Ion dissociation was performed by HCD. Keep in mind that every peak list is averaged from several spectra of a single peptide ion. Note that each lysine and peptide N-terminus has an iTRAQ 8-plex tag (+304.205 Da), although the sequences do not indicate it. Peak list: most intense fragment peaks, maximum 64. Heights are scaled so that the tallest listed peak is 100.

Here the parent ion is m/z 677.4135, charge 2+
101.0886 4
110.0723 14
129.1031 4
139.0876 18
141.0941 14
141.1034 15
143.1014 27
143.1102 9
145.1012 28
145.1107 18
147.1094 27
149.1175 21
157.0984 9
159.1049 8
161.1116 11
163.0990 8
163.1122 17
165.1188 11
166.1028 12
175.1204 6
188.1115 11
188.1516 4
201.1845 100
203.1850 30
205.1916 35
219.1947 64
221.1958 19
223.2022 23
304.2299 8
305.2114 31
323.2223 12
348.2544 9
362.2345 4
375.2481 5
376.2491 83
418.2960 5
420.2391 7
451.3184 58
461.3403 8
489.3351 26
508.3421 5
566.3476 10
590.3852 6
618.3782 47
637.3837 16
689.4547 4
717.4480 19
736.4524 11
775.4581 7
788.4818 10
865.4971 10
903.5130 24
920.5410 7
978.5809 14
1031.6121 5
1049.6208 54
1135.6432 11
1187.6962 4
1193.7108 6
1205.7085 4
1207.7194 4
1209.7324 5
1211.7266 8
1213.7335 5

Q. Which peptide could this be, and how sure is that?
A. ALEVADK
Estimated probability: 99%
Close rivals: none

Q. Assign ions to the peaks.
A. intact tag = 305.2114, a1 = 348.2544, b1 = 376.2491, y1 = 451.3184, a2 = 461.3403, b2 = 489.3351, y2 = 566.3476, a3 = 590.3852, b3 = 618.3782, y3 = 637.3837, a4 = 689.4547, b4 = 717.4480, y4 = 736.4524, b5 = 788.4818, y5 = 865.4971, b6 = 903.5130, y6 = 978.5809

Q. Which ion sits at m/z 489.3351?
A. The m/z 489.3351 peak is b2, meaning the first 2 residues (AL), charge 1+.